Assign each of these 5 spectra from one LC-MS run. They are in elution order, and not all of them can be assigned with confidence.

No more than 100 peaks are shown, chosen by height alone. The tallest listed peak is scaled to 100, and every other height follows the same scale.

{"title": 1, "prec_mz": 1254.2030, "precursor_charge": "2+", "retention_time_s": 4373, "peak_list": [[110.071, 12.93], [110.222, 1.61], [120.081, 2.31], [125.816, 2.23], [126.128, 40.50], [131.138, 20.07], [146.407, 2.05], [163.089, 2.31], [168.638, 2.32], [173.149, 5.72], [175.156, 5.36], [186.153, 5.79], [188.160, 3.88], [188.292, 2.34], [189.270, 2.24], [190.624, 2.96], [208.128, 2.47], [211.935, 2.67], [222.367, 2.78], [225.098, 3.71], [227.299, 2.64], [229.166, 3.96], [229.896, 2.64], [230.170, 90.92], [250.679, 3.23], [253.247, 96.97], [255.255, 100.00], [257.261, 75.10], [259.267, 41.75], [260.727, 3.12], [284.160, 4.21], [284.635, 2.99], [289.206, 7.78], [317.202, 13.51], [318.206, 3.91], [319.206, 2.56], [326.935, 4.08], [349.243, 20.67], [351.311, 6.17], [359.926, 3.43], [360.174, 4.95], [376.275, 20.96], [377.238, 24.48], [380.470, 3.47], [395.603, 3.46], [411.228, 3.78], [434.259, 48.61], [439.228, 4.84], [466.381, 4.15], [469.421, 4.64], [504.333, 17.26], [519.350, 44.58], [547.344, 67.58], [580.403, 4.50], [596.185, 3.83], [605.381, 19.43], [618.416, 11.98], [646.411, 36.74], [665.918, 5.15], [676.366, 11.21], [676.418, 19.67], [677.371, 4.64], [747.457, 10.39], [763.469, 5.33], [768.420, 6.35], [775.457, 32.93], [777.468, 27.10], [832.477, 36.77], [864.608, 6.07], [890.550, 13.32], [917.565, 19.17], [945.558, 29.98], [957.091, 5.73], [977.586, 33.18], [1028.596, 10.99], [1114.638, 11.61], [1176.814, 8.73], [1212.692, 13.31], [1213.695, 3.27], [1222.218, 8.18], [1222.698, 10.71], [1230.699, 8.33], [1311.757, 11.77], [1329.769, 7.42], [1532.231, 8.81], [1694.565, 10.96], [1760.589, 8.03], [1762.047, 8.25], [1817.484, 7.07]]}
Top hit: (tmt)-FGIVEGLM(ox)STIHSITATQK(tmt) (0.85)
Mods: a TMT 6/10/11-plex tag on the N-terminus, oxidation on M8 and a TMT 6/10/11-plex tag on K19
Calculated mass: 2506.3871 Da
Precursor error: +1.7 ppm
Intensity explained: 55%
What each peak is:
imm H: 110.071
imm F: 120.081
tag reporter: 126.128
tag reporter: 131.138
int(HS): 225.098
cleaved tag: 230.170
a1+: 349.243
y1+: 376.275
b1+: 377.238
b2+: 434.259
int(STIH): 439.228
y2+: 504.333
a3+: 519.350
b3+: 547.344
y3+: 605.381
a4+: 618.416
b4+: 646.411
y4+: 676.418
a5+: 747.457
b5+: 775.457
y5+: 777.468
b6+: 832.477
y6+: 890.550
a7+: 917.565
b7+: 945.558
y7+: 977.586
b8-CH4SO+: 1028.596
y8+: 1114.638
y10-NH3+: 1311.757

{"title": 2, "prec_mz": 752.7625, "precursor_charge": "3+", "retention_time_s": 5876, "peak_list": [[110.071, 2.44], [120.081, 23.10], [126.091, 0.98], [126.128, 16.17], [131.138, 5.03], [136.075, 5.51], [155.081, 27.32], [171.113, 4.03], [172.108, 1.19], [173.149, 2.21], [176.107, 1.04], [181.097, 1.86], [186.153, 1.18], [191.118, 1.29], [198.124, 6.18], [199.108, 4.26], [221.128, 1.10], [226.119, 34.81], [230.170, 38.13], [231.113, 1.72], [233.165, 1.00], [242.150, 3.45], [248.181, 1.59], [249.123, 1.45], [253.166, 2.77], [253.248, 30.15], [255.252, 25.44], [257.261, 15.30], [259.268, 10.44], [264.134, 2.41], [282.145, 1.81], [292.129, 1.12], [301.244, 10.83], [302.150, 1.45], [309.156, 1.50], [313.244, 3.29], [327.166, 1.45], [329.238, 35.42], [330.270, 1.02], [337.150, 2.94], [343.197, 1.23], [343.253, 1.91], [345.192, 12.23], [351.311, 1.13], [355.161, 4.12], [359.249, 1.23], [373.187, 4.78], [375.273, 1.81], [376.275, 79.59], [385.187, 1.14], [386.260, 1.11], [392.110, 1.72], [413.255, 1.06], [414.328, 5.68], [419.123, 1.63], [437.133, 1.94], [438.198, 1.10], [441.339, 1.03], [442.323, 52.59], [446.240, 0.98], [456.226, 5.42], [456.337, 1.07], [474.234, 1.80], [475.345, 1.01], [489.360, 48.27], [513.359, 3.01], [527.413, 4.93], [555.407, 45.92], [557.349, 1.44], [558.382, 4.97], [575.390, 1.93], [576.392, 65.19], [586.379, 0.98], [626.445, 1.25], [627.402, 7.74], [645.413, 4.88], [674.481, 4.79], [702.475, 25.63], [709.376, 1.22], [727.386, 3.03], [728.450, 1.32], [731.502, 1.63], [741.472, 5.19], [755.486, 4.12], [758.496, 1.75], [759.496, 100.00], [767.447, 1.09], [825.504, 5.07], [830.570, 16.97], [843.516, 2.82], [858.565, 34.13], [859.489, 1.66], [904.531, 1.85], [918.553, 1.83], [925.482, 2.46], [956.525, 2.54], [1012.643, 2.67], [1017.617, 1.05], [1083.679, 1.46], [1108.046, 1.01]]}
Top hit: [+229.1629]-VIIFGVPGAFTPTC[+47.9847]SLK[+229.1629] (0.40)
What each peak is:
imm F: 120.081
tag reporter: 126.128
tag reporter: 131.138
int(PG): 155.081
int(TP-CO): 171.113
int(TP-H2O): 181.097
int(TP): 199.108
int(FT-CO): 221.128
int(PGA): 226.119
cleaved tag: 230.170
int(FT-H2O): 231.113
int(FT): 249.123
a1+: 301.244
b1+: 329.238
y1-NH3+: 359.249
int(PGAF): 373.187
y1+: 376.275
a2+: 414.328
int(PTC[+47.9847]S): 437.133
b2+: 442.323
int(PGAFT): 474.234
y2+: 489.360
a3+: 527.413
b3+: 555.407
y3-H2O+: 558.382
y3+: 576.392
a4+: 674.481
b4+: 702.475
y4-H2O+: 709.376
y4+: 727.386
a5+: 731.502
b5+: 759.496
a6+: 830.570
b6+: 858.565
y6+: 925.482
b8+: 1012.643
b9+: 1083.679

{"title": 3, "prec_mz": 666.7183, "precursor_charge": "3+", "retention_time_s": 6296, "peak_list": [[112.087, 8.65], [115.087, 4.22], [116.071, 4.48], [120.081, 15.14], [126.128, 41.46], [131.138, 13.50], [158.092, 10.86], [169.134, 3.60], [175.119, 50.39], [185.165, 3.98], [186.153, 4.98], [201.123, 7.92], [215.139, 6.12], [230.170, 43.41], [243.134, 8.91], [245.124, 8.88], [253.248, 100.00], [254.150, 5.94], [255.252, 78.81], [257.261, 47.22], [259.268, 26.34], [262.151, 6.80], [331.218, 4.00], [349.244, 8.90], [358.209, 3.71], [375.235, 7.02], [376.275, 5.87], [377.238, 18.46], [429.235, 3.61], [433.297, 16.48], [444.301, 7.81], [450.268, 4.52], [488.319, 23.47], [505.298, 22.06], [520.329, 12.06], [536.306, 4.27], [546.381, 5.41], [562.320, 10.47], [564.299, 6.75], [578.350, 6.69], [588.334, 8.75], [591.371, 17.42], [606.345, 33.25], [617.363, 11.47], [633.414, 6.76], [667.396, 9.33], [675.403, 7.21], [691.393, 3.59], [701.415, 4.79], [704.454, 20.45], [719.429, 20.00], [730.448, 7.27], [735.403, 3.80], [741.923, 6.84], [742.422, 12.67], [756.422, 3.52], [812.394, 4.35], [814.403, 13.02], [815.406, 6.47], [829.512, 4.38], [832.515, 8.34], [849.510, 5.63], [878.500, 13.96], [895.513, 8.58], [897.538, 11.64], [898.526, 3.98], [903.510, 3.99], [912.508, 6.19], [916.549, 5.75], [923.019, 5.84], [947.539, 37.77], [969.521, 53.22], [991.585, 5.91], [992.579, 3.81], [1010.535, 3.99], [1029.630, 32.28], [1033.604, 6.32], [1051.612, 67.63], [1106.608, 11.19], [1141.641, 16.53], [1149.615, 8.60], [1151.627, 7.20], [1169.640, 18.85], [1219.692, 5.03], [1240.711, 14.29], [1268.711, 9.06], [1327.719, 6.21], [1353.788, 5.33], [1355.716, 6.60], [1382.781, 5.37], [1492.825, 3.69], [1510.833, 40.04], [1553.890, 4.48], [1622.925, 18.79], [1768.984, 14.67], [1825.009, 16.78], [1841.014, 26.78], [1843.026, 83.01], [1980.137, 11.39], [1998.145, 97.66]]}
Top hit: (tmt)-FQTLIDLSVIEILSR with a sodium ion in place of a proton (+21.982 Da) (unlocalised) (0.90)
What each peak is:
imm R-NH3: 112.087
imm F: 120.081
tag reporter: 126.128
tag reporter: 131.138
y1-NH3+: 158.092
y1+: 175.119
cleaved tag: 230.170
y2-NH3+: 245.124
y2+: 262.151
a1+: 349.244
y3-NH3+: 358.209
y3+: 375.235
b1+: 377.238
int(SVIE): 429.235
y8-NH3++: 450.268
y4+: 488.319
b2+: 505.298
a3+: 578.350
b3-H2O+: 588.334
b3+: 606.345
y5+: 617.363
b4-H2O+: 701.415
b4+: 719.429
y6+: 730.448
y7+: 829.512
b5+: 832.515
y8+: 916.549
b6+: 969.521
y9+: 1029.630
a8+: 1141.641
y10-NH3+: 1149.615
b8-H2O+: 1151.627
b8+: 1169.640
a9+: 1240.711
b9+: 1268.711
b11-H2O+: 1492.825
b11+: 1510.833
precursor+: 1998.145

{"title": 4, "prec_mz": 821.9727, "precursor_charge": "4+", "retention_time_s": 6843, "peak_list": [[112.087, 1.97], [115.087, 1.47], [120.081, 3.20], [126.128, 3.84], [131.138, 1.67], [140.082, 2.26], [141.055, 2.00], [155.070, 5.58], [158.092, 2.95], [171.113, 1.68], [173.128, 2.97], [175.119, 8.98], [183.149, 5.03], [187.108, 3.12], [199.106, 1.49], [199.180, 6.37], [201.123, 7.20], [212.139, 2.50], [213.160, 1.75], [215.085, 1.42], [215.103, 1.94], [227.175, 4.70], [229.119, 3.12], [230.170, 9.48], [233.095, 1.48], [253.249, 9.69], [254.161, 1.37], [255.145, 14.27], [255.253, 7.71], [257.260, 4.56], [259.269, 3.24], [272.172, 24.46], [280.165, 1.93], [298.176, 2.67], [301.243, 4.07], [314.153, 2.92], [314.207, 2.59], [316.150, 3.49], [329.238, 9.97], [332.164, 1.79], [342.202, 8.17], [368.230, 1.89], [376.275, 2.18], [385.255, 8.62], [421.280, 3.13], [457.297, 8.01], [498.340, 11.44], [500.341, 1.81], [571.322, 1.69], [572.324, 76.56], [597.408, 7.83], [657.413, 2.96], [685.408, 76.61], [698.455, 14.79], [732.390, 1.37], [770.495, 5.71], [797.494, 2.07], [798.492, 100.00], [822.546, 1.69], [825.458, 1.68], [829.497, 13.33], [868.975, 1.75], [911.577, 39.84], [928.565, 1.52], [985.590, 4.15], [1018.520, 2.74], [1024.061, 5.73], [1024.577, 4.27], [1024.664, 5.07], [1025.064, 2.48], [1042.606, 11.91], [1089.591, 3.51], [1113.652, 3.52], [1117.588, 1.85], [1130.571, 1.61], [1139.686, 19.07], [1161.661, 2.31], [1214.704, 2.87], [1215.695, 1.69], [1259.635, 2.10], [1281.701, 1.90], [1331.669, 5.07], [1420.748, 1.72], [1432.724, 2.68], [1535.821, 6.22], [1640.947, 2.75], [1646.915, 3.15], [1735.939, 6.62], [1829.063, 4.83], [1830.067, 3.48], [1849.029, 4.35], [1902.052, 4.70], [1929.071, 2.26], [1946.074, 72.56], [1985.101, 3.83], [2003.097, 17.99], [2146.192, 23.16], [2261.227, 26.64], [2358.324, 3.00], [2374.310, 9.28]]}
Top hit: (tmt)-VQDLLLLDVTPLSLGLETAGGVMTVLIPR, carrying a sodium ion in place of a proton (+21.982 Da) at an undetermined site (0.90)
What each peak is:
imm R-NH3: 112.087
tag reporter: 126.128
tag reporter: 131.138
y1-NH3+: 158.092
int(LG): 171.113
int(VT-CO): 173.128
y1+: 175.119
int(DV-CO): 187.108
int(TP): 199.106
int(LL-CO): 199.180
int(VT): 201.123
int(VL): 213.160
int(MT-H2O): 215.085
int(DV): 215.103
int(LL): 227.175
int(DL): 229.119
cleaved tag: 230.170
int(MT): 233.095
y2-H2O+: 254.161
y2-NH3+: 255.145
y2+: 272.172
int(VTP-H2O): 280.165
int(VTP): 298.176
a1+: 301.243
int(VMT-H2O): 314.153
int(LSL): 314.207
int(DVT): 316.150
b1+: 329.238
int(VMT): 332.164
int(DLL): 342.202
y3-NH3+: 368.230
y3+: 385.255
b2+: 457.297
y4+: 498.340
b3+: 572.324
y5+: 597.408
a4+: 657.413
b4+: 685.408
y6+: 698.455
a5+: 770.495
b5+: 798.492
y7+: 829.497
b6+: 911.577
y8+: 928.565
y9+: 985.590
y20++: 1024.061
b7+: 1024.664
y10+: 1042.606
y11+: 1113.652
b8+: 1139.686
y15+: 1535.821
y17+: 1735.939
y18+: 1849.029
y19+: 1946.074
y21+: 2146.192
y22+: 2261.227
y23+: 2374.310

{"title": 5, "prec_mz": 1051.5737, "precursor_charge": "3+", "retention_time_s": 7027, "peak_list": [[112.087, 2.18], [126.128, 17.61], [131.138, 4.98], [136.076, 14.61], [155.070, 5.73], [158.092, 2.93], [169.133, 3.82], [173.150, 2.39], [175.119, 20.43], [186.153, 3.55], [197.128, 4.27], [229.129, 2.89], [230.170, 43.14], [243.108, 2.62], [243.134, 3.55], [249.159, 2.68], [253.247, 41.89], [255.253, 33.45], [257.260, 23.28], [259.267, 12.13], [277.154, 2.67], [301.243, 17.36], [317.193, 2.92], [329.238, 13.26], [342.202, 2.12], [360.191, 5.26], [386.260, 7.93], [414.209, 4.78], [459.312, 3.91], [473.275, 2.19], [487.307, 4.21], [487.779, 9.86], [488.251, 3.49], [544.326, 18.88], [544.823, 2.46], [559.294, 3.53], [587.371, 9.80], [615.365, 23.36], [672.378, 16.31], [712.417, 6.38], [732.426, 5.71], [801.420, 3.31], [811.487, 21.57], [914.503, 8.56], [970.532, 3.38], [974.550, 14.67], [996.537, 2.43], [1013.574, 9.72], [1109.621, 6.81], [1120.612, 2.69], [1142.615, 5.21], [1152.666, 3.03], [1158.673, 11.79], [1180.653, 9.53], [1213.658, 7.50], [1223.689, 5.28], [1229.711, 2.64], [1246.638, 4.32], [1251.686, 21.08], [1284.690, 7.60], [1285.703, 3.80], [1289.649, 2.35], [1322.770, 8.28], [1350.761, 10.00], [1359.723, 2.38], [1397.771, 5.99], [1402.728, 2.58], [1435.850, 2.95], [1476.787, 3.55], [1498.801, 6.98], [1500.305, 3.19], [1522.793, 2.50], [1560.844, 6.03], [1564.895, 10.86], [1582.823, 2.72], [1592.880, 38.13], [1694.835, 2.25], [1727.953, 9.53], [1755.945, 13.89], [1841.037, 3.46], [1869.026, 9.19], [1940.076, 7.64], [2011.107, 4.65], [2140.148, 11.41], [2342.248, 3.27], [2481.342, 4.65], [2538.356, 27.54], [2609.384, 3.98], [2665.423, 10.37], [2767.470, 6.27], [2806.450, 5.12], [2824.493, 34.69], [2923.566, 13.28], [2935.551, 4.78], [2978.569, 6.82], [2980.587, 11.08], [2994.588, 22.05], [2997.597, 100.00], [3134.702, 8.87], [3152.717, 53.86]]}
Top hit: (tmt)-VGTGAPVYLAAVLEYLAAEVLELAGNAAR with a sodium ion in place of a proton (+21.982 Da); the site is not settled (0.90)
What each peak is:
imm R-NH3: 112.087
tag reporter: 126.128
tag reporter: 131.138
imm Y: 136.076
y1-NH3+: 158.092
int(PV-CO): 169.133
y1+: 175.119
int(PV): 197.128
y2-NH3+: 229.129
cleaved tag: 230.170
int(AGN): 243.108
int(LE): 243.134
int(YL-CO): 249.159
int(YL): 277.154
a1+: 301.243
y3+: 317.193
b1+: 329.238
int(EVL): 342.202
int(PVY): 360.191
b2+: 386.260
y4-NH3+: 414.209
a3+: 459.312
int(PVYL): 473.275
b3+: 487.307
b4+: 544.326
y6+: 559.294
a5+: 587.371
b5+: 615.365
y7+: 672.378
b6+: 712.417
y8+: 801.420
b7+: 811.487
y9+: 914.503
b8+: 974.550
y10-NH3+: 996.537
y10+: 1013.574
y11+: 1142.615
b10+: 1158.673
y12+: 1213.658
b11+: 1229.711
y13+: 1284.690
y13+ 13C: 1285.703
y14+: 1397.771
y15+: 1560.844
a14+: 1564.895
b14+: 1592.880
y16-NH3+: 1694.835
a15+: 1727.953
b15+: 1755.945
a16+: 1841.037
b16+: 1869.026
b17+: 1940.076
b18+: 2011.107
b19+: 2140.148
y22+: 2342.248
b22+: 2481.342
y24+: 2538.356
y25+: 2609.384
y27+: 2767.470
y28-H2O+: 2806.450
y28+: 2824.493
precursor+: 3152.717

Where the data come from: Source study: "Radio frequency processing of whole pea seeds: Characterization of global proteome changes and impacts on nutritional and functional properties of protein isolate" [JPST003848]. Species: Lathyrus oleraceus subsp. oleraceus. Protein isolate from pea seeds, TMT labelling, fractionation into 8 fractions per plex, LC-MS/MS on Q Exactive. Conditions of this sample: material: seed protein isolate. Proteolysis: trypsin. The experiment used Q Exactive as its mass spectrometer.